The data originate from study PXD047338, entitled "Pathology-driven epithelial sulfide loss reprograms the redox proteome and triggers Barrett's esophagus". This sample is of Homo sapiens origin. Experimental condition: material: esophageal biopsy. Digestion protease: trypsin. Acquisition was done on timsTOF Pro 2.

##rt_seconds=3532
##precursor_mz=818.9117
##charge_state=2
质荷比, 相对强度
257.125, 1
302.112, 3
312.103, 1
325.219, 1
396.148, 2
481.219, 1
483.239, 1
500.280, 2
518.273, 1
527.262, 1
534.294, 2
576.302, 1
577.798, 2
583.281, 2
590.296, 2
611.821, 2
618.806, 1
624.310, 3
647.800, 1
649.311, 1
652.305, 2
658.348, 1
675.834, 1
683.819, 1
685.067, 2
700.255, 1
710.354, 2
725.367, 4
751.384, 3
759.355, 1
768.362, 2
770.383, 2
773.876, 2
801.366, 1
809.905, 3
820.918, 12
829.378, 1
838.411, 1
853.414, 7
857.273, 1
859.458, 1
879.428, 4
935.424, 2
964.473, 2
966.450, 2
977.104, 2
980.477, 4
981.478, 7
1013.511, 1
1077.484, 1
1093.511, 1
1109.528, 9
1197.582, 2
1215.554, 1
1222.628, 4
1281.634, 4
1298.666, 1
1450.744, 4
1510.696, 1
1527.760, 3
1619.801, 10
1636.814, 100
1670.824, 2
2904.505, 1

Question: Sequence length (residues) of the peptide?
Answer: Number of residues: 14.

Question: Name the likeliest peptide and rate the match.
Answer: WN[+0.9840]LLQQQTTTTSSK (prob. 99%)

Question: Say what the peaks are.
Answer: 302.112 b2; 611.821 y11^2; 624.310 y6; 725.367 y7; 809.905 parent-18^2; 853.414 y8; 964.473 y9-17; 981.478 y9; 1013.511 b8; 1109.528 y10; 1197.582 b10-18; 1222.628 y11; 1450.744 y13; 1636.814 parent

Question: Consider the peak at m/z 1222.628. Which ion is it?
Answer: The signal at m/z 1222.628 is annotated y11: the last 11 residues (LQQQTTTTSSK), charge 1+.

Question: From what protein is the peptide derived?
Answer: Keratin, type II cytoskeletal 4 (KRT4, P19013), residues 169 to 182.

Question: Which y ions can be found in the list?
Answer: y6, y7, y8, y9, y10, y11 and y13.

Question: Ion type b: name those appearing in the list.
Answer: b2 and b8.